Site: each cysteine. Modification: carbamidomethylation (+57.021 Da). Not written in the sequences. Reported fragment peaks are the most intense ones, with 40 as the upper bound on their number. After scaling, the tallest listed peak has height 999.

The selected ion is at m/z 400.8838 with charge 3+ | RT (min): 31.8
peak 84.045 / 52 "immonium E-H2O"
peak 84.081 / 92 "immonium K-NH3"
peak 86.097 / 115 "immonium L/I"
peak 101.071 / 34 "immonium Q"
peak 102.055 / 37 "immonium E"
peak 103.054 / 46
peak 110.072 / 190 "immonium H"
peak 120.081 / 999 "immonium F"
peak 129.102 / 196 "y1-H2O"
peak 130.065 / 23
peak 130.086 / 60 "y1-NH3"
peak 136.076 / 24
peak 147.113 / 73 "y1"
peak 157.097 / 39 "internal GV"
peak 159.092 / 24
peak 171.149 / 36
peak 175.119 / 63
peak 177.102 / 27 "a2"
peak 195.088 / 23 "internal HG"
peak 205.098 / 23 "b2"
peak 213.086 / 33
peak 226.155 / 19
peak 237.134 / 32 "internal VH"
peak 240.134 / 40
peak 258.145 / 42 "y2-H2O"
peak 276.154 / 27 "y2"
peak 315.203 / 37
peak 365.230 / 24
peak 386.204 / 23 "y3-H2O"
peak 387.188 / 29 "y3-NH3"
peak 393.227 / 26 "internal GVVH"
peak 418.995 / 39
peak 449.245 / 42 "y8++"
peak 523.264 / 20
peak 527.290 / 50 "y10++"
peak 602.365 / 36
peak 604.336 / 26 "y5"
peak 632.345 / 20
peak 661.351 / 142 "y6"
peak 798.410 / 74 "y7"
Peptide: FGVVHGSIQEK
Match confidence: 99%
Modified residues: none
Precursor error: -0.3 ppm
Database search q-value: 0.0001
From protein: Coactosin-like protein (DPMN_149713, A0A9D4J1C8)
Location: 100-110
Taxon: Dreissena polymorpha
Neutral mass: 1199.630 Da
Stretches of unproven order: S7-Q9

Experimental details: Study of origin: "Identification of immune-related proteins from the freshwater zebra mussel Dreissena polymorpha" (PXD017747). Material from Dreissena polymorpha was analysed. Cleavage enzyme: trypsin. The instrument was Q Exactive HF.